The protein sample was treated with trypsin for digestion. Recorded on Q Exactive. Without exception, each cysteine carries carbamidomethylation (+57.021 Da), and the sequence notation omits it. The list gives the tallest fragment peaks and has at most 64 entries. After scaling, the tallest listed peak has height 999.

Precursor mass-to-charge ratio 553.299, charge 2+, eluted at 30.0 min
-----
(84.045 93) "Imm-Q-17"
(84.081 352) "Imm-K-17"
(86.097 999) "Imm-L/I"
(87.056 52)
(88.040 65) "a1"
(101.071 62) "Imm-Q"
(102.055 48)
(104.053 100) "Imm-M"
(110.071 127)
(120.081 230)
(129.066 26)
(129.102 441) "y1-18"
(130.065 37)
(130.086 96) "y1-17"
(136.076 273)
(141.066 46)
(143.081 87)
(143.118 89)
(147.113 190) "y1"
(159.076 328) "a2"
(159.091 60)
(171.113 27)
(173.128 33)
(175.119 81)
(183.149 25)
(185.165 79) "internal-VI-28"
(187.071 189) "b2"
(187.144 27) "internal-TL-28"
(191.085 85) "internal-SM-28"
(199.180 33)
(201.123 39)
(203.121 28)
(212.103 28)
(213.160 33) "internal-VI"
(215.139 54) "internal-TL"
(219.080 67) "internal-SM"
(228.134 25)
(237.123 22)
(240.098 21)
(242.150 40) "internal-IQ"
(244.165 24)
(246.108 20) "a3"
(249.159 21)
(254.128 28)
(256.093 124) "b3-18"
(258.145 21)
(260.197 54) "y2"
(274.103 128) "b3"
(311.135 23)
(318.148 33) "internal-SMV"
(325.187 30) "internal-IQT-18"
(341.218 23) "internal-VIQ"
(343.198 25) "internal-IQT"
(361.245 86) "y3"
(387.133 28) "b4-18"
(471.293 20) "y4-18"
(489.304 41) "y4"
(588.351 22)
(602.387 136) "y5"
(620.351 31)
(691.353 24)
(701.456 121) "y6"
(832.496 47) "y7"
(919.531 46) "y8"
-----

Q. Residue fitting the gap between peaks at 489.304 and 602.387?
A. Peak-to-peak difference 113.083; matches leucine or isoleucine (L/I), residue mass 113.084.

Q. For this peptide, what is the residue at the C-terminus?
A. K, lysine.

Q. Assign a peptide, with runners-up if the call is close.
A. DASMVIQTLK
Posterior probability: 0.99
Alternatives: none close

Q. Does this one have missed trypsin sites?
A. None present.

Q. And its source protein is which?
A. Cation transporting P-ATPase (PF3D7_0504000, Q8I461), residues 1662 to 1671.

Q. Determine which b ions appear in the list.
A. b2 and b3.